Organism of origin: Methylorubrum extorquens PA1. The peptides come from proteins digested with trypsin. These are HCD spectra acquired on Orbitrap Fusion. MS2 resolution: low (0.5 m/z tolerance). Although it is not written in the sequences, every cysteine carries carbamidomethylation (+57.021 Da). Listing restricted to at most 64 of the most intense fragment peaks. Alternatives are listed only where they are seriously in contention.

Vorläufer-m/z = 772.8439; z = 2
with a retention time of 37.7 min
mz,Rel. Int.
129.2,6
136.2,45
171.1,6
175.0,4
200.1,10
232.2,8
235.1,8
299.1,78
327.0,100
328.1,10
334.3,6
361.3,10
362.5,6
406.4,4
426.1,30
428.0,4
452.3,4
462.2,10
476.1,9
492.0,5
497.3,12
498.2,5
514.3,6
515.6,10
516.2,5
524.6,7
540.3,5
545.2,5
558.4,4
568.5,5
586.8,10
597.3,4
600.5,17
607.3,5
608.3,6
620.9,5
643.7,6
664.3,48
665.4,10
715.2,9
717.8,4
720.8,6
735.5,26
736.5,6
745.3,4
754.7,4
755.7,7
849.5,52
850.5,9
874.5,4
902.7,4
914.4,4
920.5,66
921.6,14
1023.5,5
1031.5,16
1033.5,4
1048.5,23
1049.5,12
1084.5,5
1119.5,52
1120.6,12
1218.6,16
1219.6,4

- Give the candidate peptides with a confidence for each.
  #1 YYVAQANAGMDEGR: very strong

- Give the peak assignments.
  175.0 (y1) | 232.2 (y2) | 299.1 (a2) | 327.0 (b2) | 361.3 (y3) | 426.1 (b3) | 476.1 (y4) | 497.3 (b4) | 498.2 (b4 M+1) | 597.3 (a5) | 608.3 (b5-NH3) | 664.3 (y6) | 665.4 (y6 M+1) | 735.5 (y7) | 736.5 (y7 M+1) | 849.5 (y8) | 850.5 (y8 M+1) | 920.5 (y9) | 921.6 (y9 M+1) | 1031.5 (y10-NH3) | 1048.5 (y10) | 1049.5 (y10 M+1) | 1119.5 (y11) | 1120.6 (y11 M+1) | 1218.6 (y12) | 1219.6 (y12 M+1)

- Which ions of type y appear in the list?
  y1, y2, y3, y4, y6, y7, y8, y9, y10, y11 and y12.

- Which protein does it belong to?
  DNA-directed RNA polymerase subunit beta (rpoB, A9W8N8), residues 622 to 635.

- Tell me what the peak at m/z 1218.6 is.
  The peak at m/z 1218.6 is y12: the last 12 residues (VAQANAGMDEGR), charge 1+.